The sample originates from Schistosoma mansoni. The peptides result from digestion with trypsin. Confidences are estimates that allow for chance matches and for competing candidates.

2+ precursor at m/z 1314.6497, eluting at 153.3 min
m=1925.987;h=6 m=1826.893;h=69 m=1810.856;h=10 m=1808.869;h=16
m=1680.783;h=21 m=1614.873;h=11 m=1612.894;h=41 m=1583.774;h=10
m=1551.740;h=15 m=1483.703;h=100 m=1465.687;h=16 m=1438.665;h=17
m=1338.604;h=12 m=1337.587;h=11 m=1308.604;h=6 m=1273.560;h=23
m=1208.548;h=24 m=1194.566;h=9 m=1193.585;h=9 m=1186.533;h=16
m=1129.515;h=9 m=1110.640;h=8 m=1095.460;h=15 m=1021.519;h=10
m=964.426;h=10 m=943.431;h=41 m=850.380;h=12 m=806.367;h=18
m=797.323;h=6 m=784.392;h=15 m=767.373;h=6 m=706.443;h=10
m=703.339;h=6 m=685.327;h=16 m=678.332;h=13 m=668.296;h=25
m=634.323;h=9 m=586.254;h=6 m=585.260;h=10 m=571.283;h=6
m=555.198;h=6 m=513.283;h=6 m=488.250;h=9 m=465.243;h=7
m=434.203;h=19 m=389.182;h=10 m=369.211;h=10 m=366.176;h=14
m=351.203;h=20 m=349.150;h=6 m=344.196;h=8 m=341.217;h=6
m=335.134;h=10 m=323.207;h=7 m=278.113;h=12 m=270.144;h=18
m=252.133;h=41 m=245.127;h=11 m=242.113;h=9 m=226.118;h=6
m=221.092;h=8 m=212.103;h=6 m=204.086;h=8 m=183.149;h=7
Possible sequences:
  VGYNPATVPFVPISGWHGDNMIEK	90%
Formula: C121H178N30O34S
Precursor error: +0.2 ppm
Explained intensity: 53%
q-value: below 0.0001
Precursor neutral mass: 2627.285 Da
Residues the ladder does not order: V1-N4, P5-T7, P9-V11, P12-I13, G18-D19, N20-K24
Fragment matches:
| m/z | ion |
|---|---|
| 212.103 | int(NP) |
| 221.092 | int(GY) |
| 245.127 | int(PF) |
| 252.133 | int(PAT-H2O) |
| 270.144 | int(PAT) |
| 278.113 | int(YN) |
| 335.134 | int(GYN) |
| 344.196 | int(VPF) |
| 369.211 | int(PATV) |
| 434.203 | b4 |
| 634.323 | y5 |
| 678.332 | int(PISGWH) |
| 685.327 | b7-H2O |
| 703.339 | b7 |
| 784.392 | b8-H2O |
| 806.367 | y7 |
| 943.431 | y8 |
| 1129.515 | y9 |
| 1186.533 | y10 |
| 1273.560 | y11 |
| 1465.687 | y13-H2O |
| 1483.703 | y13 |
| 1808.869 | y16-H2O |
| 1826.893 | y16 |